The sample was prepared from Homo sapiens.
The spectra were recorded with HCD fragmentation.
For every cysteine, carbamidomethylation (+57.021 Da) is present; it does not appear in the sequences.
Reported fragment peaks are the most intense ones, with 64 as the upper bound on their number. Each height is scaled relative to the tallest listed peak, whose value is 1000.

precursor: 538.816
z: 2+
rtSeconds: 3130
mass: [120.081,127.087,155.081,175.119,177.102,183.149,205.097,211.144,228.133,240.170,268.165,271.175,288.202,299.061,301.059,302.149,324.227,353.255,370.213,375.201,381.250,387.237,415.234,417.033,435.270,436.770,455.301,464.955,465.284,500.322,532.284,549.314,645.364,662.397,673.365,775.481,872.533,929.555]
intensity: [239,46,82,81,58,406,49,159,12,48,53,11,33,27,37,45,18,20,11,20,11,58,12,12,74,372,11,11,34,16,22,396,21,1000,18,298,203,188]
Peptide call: FGPILNFLR, probability 99%
PTMs: none; Elemental formula: C53H81N13O11; Intensity explained: 95%; Backbone bonds with an ion: 8 of 8; Protein: BTB/POZ domain-containing protein KCTD17 (KCTD17, Q8N5Z5); Protein positions: 78-86; Organism: Homo sapiens; Neutral mass: 1075.617 Da; Order not shown by the fragments: none
Ions assigned: immonium F at 120.081, GP-CO internal at 127.087, GP internal at 155.081, y1 at 175.119, a2 at 177.102, PI-CO internal at 183.149, b2 at 205.097, PI internal at 211.144, LN internal at 228.133, GPI internal at 268.165, y2-NH3 at 271.175, y2 at 288.202, b3 at 302.149, PIL internal at 324.227, LNF internal at 375.201, GPIL internal at 381.250, a4 at 387.237, b4 at 415.234, y3 at 435.270, y7^2+ at 436.770, y8^2+ at 465.284, y4-NH3 at 532.284, y4 at 549.314, y5-NH3 at 645.364, y5 at 662.397, y6 at 775.481, y7 at 872.533, y8 at 929.555